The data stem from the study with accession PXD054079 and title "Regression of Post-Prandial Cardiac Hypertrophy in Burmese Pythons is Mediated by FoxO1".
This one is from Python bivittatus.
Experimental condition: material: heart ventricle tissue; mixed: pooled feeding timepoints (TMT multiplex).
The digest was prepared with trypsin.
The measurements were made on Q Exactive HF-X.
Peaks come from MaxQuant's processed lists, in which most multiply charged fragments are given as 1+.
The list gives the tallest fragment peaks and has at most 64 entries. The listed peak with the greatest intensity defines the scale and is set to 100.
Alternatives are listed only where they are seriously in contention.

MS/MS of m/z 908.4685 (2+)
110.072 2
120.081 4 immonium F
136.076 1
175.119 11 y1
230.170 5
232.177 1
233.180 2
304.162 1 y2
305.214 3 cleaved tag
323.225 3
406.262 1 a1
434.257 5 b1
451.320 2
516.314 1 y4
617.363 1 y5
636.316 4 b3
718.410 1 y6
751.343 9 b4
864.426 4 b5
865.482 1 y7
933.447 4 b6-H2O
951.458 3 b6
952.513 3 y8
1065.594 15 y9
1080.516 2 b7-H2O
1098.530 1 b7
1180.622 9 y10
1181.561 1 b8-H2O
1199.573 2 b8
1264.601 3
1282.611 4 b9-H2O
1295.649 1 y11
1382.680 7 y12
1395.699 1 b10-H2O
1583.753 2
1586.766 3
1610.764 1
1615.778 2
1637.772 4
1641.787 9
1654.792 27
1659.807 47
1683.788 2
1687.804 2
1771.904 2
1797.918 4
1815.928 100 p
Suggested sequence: (+304.21)-ESDDISFTTLVER (0.99)
Calculated monoisotopic mass: 1814.9223 Da
Precursor error: +0.1 ppm
Matched intensity: 62%
Protein: glutamine--fructose-6-phosphate transaminase (isomerizing) (LOC103048339, A0A9F2R8W1)
Taxon: Python bivittatus
Measured neutral mass: 1814.922 Da